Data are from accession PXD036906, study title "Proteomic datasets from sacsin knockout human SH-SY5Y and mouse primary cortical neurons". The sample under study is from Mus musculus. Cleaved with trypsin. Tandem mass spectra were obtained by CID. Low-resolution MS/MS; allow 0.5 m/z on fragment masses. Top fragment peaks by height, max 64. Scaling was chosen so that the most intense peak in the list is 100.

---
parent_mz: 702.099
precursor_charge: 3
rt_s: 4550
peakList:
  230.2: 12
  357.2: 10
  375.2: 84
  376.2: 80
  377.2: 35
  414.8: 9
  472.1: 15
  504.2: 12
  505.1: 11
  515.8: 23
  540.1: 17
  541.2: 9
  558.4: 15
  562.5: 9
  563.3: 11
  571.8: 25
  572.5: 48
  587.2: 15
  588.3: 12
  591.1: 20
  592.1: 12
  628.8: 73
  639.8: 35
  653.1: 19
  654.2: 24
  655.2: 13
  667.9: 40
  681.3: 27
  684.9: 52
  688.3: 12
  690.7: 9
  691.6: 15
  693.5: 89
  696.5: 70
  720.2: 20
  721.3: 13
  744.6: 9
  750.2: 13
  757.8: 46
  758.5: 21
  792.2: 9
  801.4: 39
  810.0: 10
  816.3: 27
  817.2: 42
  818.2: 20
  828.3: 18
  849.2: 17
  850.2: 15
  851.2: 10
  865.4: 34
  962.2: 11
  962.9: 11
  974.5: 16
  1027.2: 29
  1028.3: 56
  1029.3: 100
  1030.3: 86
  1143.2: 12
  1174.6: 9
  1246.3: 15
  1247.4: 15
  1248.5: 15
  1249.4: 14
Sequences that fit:
1. (+229.16)-K(+229.16)IIESIIEESQK(+229.16) (99%)
Chemical formula: C86[13C]12H169N18[15N]3O28; Matched intensity: 23%; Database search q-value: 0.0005; Residues whose order the peaks leave open: I2-S5
Marked peaks: 504.2 is y2 +QK(+229.16), 591.1 is y3 +S, 720.2 is y4 +E, 849.2 is y5 +E, 587.2 is b1 +(+229.16)-K(+229.16), 1029.3 is b5, 571.8 is b6^2+ +I, 628.8 is b7^2+ +I, 757.8 is b9^2+ +EE, 801.4 is b10^2+ +S, 865.4 is b11^2+ +Q